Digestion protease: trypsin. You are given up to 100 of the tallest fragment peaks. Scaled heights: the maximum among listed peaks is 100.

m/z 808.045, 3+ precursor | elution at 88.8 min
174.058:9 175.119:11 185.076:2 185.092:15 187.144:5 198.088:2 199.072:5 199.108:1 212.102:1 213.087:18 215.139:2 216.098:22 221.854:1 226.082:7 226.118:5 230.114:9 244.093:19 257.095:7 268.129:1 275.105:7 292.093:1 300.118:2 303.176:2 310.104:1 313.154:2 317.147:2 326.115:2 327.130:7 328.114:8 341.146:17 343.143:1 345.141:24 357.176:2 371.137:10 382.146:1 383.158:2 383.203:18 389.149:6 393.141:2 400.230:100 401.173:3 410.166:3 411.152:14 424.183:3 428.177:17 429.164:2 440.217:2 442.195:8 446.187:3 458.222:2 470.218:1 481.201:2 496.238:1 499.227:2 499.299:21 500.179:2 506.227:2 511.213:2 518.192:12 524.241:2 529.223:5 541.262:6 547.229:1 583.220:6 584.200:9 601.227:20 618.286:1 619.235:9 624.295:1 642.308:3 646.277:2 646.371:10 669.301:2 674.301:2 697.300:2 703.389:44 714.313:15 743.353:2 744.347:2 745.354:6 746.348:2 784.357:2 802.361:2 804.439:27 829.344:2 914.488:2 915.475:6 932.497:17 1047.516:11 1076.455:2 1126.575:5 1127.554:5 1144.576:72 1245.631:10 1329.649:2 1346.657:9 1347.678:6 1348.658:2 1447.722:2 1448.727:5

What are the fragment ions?
b1 174.058
y1 175.119
int(PD-CO) 185.092
int(TI-CO) 187.144
int(TN-H2O) 198.088
int(TP) 199.108
int(QT-H2O) 212.102
int(PD) 213.087
int(TI) 215.139
int(TN) 216.098
int(NE-H2O) 226.082
int(PQ) 226.118
int(QT) 230.114
int(NE) 244.093
b2-H2O 257.095
b2 275.105
y2 303.176
int(TNE-H2O) 327.130
int(PDQ) 341.146
int(TNE) 345.141
int(IDQ) 357.176
b3-H2O 371.137
y3-NH3 383.203
b3 389.149
y3 400.230
int(TPDQ) 442.195
int(TNET) 446.187
int(NETI) 458.222
y4 499.299
b4-H2O 500.179
b4 518.192
b5-H2O 601.227
b5 619.235
y5 646.371
y6 703.389
b6-H2O 714.313
precursor-NH3^3 802.361
y7 804.439
b7-H2O 829.344
y8-H2O 914.488
y8-NH3 915.475
y8 932.497
y9 1047.516
b9 1076.455
y10-H2O 1126.575
y10-NH3 1127.554
y10 1144.576
y11 1245.631
y12-NH3 1329.649
y12 1346.657
y13 1447.722

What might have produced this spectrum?
1. [Acetyl]-MTNETIDQTTTPDQTGFVPQR (confident)

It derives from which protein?
Cag pathogenicity island protein (cagA, Q9RF16, Helicobacter pylori), residues 1 to 21.